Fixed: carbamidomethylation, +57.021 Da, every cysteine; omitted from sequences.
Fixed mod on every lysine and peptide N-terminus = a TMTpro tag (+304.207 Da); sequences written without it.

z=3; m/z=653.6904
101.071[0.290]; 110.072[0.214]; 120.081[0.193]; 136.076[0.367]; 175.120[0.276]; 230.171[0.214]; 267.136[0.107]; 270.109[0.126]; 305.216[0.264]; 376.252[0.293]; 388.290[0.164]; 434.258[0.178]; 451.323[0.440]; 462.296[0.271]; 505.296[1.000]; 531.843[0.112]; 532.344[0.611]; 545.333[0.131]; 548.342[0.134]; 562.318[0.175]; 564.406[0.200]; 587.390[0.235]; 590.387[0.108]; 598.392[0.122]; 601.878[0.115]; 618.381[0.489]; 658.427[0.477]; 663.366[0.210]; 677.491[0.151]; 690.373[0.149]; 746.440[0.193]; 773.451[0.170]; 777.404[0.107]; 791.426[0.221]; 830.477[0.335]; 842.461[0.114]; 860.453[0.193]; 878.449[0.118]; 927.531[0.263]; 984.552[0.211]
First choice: AELQNDGPGDASLVLR
Match probability: 0.99
Other candidates: -
Modified residues: only the fixed ones | Mass error: +5.1 ppm | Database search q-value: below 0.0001 | From protein: Hyaluronan and proteoglycan link protein 4 (Hapln4, Q80WM4) | Observed mass: 1958.049 Da | Stretches of unproven order: N5-D6, S12-L15
Interpreted peaks:
b2+: 505.30
b3+: 618.38
y6+: 658.43
y8+: 830.48
b1+: 376.25
imm(Q): 101.07
y1+: 175.12
tag ion: 305.22
y9+: 927.53
y5+: 587.39
y10+: 984.55
b4+: 746.44
y7+: 773.45
int. DGP: 270.11
a3+: 590.39

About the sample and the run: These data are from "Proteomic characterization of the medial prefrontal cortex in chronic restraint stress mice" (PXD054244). Material from Mus musculus was analysed. Protease: trypsin. The instrument was Orbitrap Fusion Lumos.